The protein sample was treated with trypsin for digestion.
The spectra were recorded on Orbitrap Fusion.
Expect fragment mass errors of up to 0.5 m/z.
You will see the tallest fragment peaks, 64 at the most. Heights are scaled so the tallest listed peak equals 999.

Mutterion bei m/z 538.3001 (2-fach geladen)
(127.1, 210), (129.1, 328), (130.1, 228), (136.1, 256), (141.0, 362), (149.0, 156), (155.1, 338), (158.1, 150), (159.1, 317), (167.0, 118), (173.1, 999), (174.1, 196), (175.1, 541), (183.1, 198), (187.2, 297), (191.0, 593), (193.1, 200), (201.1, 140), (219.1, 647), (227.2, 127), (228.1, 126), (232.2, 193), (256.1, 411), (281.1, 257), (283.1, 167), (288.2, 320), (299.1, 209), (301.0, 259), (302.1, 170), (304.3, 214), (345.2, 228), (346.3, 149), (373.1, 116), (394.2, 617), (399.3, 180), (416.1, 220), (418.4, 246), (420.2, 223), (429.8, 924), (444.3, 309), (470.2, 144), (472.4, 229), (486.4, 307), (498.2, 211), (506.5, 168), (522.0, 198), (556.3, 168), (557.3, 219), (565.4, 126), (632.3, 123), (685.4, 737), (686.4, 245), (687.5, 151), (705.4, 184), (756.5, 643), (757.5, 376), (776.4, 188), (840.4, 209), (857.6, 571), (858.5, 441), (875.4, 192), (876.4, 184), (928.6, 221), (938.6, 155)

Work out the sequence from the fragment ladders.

Precursor neutral mass is 1074.586 Da (m/z 538.3001, charge state 2+).

In the y series, reading runs from the C-terminus and begins at water plus a proton (19.018):
y1 175.1: +156.1 = R
y2 288.2: +113.1 = L/I
y3 345.2: +57.0 = G
y4 444.3: +99.1 = V
y5 557.3: +113.0 = L/I
y ion 685.4: +128.1 = a mass that would fit K/Q, or A + G
y ion 756.5: +71.1 = A
y ion 857.6: +101.1 = T
y ion 928.6: +71.0 = A
Step from the final y ion to the whole peptide (MH+): 147.0 = perhaps F, or M(+15.99)

Reading from the N-terminal end, the b series starts at a proton (1.007):
b2 219.1: +218.1 = a mass that would fit A + F, or A + M(+15.99), or M + S
b ion 632.3: +413.2 = residues not identified by this step

Together the steps give <147.0>ATA<128.1>LVGLR, with each open stretch written as its mass. Each L may be isoleucine.

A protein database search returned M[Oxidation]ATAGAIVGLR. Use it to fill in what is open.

147.0: M[Oxidation], 147.035 by calculation
128.1: GA, 128.059 by calculation
Peptide mass: 1074.586 Da (calculated).

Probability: 0.99
What each peak is:
- y1, 175.1
- y2, 288.2
- y3, 345.2
- y4, 444.3
- y5, 557.3
- y7, 685.4
- y8, 756.5
- y9, 857.6
- y10, 928.6
- b2, 219.1
- b7, 632.3
- y1-NH3, 158.1
- b2-H2O, 201.1
- b4-H2O, 373.1
- a2, 191.0
- a5 or y9-H2O(2+), 420.2
- y7 13C, 686.4
- y8 13C, 757.5